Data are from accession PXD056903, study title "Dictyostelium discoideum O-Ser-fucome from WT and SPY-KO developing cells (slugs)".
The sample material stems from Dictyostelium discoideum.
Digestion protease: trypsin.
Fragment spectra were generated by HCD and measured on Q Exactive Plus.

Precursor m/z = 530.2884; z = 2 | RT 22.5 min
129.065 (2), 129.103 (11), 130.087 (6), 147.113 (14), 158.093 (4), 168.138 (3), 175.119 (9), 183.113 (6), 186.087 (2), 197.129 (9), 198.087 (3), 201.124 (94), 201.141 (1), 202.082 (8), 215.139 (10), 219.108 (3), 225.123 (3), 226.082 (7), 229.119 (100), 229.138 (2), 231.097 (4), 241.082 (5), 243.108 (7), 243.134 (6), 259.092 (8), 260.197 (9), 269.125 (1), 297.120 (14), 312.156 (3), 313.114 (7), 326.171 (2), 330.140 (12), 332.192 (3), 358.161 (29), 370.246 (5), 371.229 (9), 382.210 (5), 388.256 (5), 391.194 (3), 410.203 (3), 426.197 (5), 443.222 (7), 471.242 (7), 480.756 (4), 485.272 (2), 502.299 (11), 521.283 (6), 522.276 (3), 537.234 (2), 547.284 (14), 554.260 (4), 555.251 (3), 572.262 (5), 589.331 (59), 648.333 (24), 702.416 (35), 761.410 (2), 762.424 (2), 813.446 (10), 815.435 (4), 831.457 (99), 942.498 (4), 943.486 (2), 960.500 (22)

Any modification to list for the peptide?
No reportable modification.

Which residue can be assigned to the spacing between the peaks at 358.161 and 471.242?
The observed gap, 113.081, agrees with the residue mass of leucine or isoleucine (L/I), 113.084.

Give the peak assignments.
147.113 (y1); 260.197 (y2); 388.256 (y3); 502.299 (y4); 589.331 (y5); 702.416 (y6); 831.457 (y7); 960.500 (y8); 480.756 (y8++); 229.119 (b2); 358.161 (b3); 471.242 (b4); 129.103 (y1-H2O); 130.087 (y1-NH3); 370.246 (y3-H2O); 371.229 (y3-NH3); 485.272 (y4-NH3); 813.446 (y7-H2O); 942.498 (y8-H2O); 201.124 (a2); 521.283 (precursor-H2O++); 202.082 (internal SN); 215.139 (internal EI-CO); 225.123 (internal EI-H2O); 231.097 (internal EE-CO); 241.082 (internal EE-H2O); 243.108 (internal NQ); 243.134 (internal EI); 259.092 (internal EE); 330.140 (internal SNQ); 443.222 (internal ISNQ)

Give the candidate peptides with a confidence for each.
1. VEEISNQLK	very high, 99%

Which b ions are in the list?
b2, b3 and b4.

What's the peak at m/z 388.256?
m/z 388.256: y3, the last 3 residues (QLK), charge 1+.